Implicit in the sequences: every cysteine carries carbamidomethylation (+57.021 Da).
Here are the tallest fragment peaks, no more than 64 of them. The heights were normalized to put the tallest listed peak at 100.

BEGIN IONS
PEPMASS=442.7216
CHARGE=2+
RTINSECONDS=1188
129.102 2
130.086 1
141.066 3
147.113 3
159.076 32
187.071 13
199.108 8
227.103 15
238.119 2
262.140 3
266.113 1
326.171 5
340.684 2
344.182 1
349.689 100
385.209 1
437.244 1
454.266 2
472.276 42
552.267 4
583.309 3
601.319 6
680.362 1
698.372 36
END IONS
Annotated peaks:
- 147.113: y1 +K
- 262.140: y2 +D
- 472.276: y4 +PL
- 601.319: y5 +E
- 698.372: y6 +P
- 349.689: y6++
- 385.209: y7++ +A
- 187.071: b2 +DA
- 129.102: y1-H2O
- 130.086: y1-NH3
- 454.266: y4-H2O
- 583.309: y5-H2O
- 680.362: y6-H2O
- 340.684: y6-H2O++
- 266.113: b3-H2O
- 159.076: a2
- 199.108: PE-CO internal
- 227.103: PE internal
- 326.171: PLD internal
- 552.267: PEPLD internal
Best candidate: DAPEPLDK (prob. 99%)
Elemental formula: C38H61N9O15
Calculated mass: 883.4287 Da
Precursor mass error: -0.1 ppm
Intensity explained: 97%
Bonds covered: 6 of 7

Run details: Conditions of this sample: run type: standard. The spectra were recorded with HCD fragmentation. Material: synthetic peptides.